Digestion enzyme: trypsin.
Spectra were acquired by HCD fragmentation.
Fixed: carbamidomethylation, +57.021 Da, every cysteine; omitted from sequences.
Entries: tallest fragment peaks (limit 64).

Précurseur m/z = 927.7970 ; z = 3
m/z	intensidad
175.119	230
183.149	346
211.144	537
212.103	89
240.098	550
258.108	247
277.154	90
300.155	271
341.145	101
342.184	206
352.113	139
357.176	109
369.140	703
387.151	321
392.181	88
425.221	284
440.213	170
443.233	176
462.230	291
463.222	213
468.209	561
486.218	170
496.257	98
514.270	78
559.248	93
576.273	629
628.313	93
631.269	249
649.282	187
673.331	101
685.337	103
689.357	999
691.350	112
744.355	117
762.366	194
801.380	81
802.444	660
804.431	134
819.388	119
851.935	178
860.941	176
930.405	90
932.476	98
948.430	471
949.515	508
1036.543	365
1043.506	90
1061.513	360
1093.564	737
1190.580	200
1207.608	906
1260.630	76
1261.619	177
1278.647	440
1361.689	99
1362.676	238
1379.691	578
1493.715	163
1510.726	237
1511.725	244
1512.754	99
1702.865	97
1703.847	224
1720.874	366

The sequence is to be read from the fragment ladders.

Precursor (3+) at m/z 927.7970: neutral mass 2780.369 Da.

y-ion series, C-terminus onward, starting at 19.018 (water plus a proton):
y1 175.119: +156.101 = R
y 462.230: +287.111 = a gap (could be T + W, in either order)
y 576.273: +114.043 = N
y 689.357: +113.084 = L/I
y 802.444: +113.087 = L/I
y 949.515: +147.071 = F
y 1036.543: +87.028 = S
y 1093.564: +57.021 = G
y 1207.608: +114.044 = N
y 1278.647: +71.039 = A
y 1379.691: +101.044 = T
y 1510.726: +131.035 = M
y 1720.874: +210.148 = a gap (could be L/I + P, in either order)
From the final y ion to the full peptide (MH+): 1060.50 = an unassigned stretch

Here is the b series, read from the N-terminus and starting from a proton (1.007):
b2 258.108: +257.101 = a gap (could be A + W, or C(+57.02) + P, or E + Q, in either order)
b3 387.151: +129.043 = E
b4 486.218: +99.067 = V
b5 649.282: +163.064 = Y
b6 762.366: +113.084 = L/I
b7 819.388: +57.022 = G
b8 948.430: +129.042 = E
b9 1061.513: +113.083 = L/I

These singly charged ions give only part of the sequence: [257.101]EVYLGEL[210.148]MTANGSFLLN[287.111]R. L is written for L/I.

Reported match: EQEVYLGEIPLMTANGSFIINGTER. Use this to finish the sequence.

EQ accounts for the 257.101 gap (calc. 257.101).
PL accounts for the 210.148 gap (calc. 210.137).
GTE accounts for the 287.111 gap (calc. 287.112).
Total: 2780.369 Da calculated, 2780.369 Da from the precursor.

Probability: 99%
Fragment matches:
mz,ion
175.119,y1
183.149,int IP-CO
211.144,int IP
240.098,b2-H2O
258.108,b2
277.154,int YL
300.155,int LGE
342.184,int PLM
357.176,int QEV
369.140,b3-H2O
387.151,b3
392.181,int EVY
443.233,int PLMT
462.230,y4
463.222,int YLGE
468.209,b4-H2O
486.218,b4
514.270,int PLMTA
559.248,y5-NH3
576.273,y5
628.313,int PLMTAN
631.269,b5-H2O
649.282,b5
689.357,y6
744.355,b6-H2O
762.366,b6
801.380,b7-H2O
802.444,y7
819.388,b7
851.935,y16-H2O(2+)
860.941,y16(2+)
932.476,y8-NH3
948.430,b8
949.515,y8
1036.543,y9
1043.506,b9-H2O
1061.513,b9
1093.564,y10
1190.580,y11-NH3
1207.608,y11
1260.630,y12-H2O
1261.619,y12-NH3
1278.647,y12
1361.689,y13-H2O
1362.676,y13-NH3
1379.691,y13
1493.715,y14-NH3
1510.726,y14
1511.725,y14 iso1
1702.865,y16-H2O
1703.847,y16-NH3
1720.874,y16